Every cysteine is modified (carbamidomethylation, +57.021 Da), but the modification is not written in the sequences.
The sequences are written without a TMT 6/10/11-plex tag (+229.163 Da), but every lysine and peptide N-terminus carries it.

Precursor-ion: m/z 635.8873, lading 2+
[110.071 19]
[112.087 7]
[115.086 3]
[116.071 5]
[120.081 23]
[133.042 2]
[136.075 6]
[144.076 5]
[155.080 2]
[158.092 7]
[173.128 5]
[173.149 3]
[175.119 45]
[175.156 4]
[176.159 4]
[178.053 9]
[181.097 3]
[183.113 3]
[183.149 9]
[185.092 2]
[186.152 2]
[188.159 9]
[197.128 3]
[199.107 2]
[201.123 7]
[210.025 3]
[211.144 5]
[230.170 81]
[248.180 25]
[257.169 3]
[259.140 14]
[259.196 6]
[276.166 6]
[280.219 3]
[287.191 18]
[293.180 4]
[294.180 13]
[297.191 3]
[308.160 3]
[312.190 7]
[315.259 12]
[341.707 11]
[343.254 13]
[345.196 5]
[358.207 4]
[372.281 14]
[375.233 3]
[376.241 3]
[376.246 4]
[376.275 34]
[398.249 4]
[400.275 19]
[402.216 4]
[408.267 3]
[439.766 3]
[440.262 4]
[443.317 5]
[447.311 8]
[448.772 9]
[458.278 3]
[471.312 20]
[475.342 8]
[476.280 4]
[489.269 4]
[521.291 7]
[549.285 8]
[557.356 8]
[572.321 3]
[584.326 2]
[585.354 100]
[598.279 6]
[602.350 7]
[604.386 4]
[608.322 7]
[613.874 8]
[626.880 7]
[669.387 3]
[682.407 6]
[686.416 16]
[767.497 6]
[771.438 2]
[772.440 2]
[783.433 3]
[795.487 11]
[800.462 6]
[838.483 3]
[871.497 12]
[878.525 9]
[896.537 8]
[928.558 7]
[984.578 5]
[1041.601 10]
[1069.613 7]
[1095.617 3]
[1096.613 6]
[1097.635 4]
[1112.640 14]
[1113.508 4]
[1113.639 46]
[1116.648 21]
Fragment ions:
* 175.12 = y1+
* 276.17 = y2+
* 375.23 = y3+
* 476.28 = y4+
* 686.42 = y6+
* 800.46 = y7+
* 871.50 = y8+
* 984.58 = y9+
* 287.19 = b1+
* 400.28 = b2+
* 471.31 = b3+
* 585.35 = b4+
* 682.41 = b5+
* 795.49 = b6+
* 896.54 = b7+
* 158.09 = y1-NH3+
* 259.14 = y2-NH3+
* 358.21 = y3-NH3+
* 669.39 = y6-NH3+
* 783.43 = y7-NH3+
* 878.53 = b7-H2O+
* 259.20 = a1+
* 372.28 = a2+
* 443.32 = a3+
* 557.36 = a4+
* 767.50 = a6+
* 626.88 = precursor-H2O++
* 294.18 = internal PLT-H2O
* 312.19 = internal PLT
* 112.09 = imm. R-NH3
* 230.17 = cleaved tag
Rank 1: GLANPLTVTR (prob. 99%)
Elemental formula: C53[13C]4H100N15[15N]O16 | Calculated mass: 1269.7608 Da | Explained intensity: 49% | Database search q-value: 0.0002

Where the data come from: The protein sample was treated with trypsin for digestion.